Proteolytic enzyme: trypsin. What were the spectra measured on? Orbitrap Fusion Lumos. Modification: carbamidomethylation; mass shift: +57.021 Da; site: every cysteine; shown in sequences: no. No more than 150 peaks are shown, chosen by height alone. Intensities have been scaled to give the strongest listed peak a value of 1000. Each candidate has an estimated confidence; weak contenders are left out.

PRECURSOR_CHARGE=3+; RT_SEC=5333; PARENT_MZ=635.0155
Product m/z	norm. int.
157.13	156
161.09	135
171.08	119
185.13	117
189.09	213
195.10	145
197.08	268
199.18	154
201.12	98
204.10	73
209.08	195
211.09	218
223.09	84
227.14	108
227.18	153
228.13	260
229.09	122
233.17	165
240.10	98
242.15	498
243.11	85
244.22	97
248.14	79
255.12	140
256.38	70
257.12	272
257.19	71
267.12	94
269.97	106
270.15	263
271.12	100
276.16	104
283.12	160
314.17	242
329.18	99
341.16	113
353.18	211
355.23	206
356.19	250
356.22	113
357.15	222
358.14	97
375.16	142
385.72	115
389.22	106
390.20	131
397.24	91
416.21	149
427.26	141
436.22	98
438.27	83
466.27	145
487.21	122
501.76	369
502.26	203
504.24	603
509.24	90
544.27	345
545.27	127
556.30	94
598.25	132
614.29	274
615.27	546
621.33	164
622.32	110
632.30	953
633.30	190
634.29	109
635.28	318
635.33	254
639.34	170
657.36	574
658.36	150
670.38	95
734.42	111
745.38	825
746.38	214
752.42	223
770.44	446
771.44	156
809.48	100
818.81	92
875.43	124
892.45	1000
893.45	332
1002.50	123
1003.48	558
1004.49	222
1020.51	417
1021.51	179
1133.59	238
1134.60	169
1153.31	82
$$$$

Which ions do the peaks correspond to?
y2 +EK (276.16), y3 +N (390.20), y4 +N (504.24), y5 +Q (632.30), y6 +I (745.38), y7 +F (892.45), y8 +Q (1020.51), y9 +I (1133.59), b2 +ST (189.09), b4 +VQ (416.21), b5 +Q (544.27), b6 +I (657.36), b7 +L (770.44), y4-17 (487.21), y5-18 (614.29), y5-17 (615.27), y7-17 (875.43), y8-18 (1002.50), y8-17 (1003.48), y8-18^2+ (501.76), b2-18 (171.08), b3-18 (270.15), b6-18 (639.34), b7-18 (752.42), a2 (161.09), internal IL-28 (199.18), internal TV (201.12), internal IL (227.18), internal VQ (228.13), internal NN (229.09), internal QI (242.15), internal QN (243.11), internal QQ (257.12), internal TVQ (329.18), internal QIL (355.23), internal VQQ (356.19), internal QNN (357.15), internal NNE (358.14), internal IQF (389.22), y8-18^2+ M+1 (502.26), b5 M+1 (545.27), y5 M+1 (633.30), b6 M+1 (658.36), y6 M+1 (746.38), b7 M+1 (771.44), y7 M+1 (893.45), y8-17 M+1 (1004.49), y8 M+1 (1021.51), y9 M+1 (1134.60)

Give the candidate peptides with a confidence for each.
STVQQILIQFIQNNEK
Probability correct: 0.99

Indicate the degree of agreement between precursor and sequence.
m/z (calc) = 635.0143; error = +1.9 ppm.

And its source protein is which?
ubiquitinyl hydrolase 1 (EHI_045440, C4LTF7), residues 1020 to 1035.

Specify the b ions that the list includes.
b2, b4, b5, b6 and b7.

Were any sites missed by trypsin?
No.